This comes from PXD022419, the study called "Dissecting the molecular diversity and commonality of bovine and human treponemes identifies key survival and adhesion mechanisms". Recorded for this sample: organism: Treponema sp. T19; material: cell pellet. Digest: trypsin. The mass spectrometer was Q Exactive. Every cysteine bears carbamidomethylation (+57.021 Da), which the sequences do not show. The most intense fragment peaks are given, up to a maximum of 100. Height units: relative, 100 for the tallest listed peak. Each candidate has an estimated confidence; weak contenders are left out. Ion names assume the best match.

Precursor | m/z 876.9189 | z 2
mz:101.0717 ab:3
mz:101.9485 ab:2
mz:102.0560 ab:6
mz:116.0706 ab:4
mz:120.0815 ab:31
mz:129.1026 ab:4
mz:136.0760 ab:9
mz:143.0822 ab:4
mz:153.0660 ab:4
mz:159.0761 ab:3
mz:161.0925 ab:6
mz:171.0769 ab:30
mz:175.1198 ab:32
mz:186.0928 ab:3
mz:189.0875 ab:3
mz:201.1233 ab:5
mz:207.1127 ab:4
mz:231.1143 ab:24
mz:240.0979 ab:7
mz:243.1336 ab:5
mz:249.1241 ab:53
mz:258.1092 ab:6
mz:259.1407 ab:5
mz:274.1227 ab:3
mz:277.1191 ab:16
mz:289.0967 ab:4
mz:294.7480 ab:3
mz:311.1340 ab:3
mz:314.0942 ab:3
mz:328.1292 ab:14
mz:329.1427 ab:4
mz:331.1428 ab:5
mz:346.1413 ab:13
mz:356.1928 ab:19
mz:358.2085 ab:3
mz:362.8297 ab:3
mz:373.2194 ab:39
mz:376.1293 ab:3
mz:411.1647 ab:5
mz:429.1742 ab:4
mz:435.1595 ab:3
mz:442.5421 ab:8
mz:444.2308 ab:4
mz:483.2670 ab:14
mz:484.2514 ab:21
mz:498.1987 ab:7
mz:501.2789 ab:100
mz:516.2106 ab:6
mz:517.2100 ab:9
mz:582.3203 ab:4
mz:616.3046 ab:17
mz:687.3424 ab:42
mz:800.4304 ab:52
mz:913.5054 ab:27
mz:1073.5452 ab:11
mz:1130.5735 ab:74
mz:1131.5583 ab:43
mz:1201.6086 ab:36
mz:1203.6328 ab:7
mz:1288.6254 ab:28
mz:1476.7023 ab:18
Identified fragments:
ion	m/z
y1 +R	175.1198
y3 +PT	373.2194
y4 +Q	501.2789
y5 +D	616.3046
y6 +A	687.3424
y7 +I	800.4304
y8 +I	913.5054
y9 +C	1073.5452
y10 +G	1130.5735
y11 +A	1201.6086
y12 +S	1288.6254
y14 +ST	1476.7023
b2 +EF	277.1191
y2-NH3	259.1407
y3-NH3	356.1928
y4-H2O	483.2670
y4-NH3	484.2514
b3-H2O	346.1413
a1	102.0560
a2	249.1241
int(SA)	159.0761
int(ST-CO)	161.0925
int(ST-H2O)	171.0769
int(ST)	189.0875
int(CI)	274.1227
int(AGC)	289.0967
int(GCI)	331.1428
int(SAGC)	376.1293
int(GCII)	444.2308
imm Q	101.0717
imm F	120.0815
Shortlist:
1. EFSTSAGCIIADQPTR (0.99)
Modified residues: only the fixed ones
Error: +4.8 ppm
Explained intensity: 77%
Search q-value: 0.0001
Protein match: ABC transporter domain-containing protein (HMPREF9195_01190, A0AA87NQN7)
Protein positions: 422-437
Observed mass: 1751.823 Da
Residues whose order the peaks leave open: E1-F2, S3-T4, P14-T15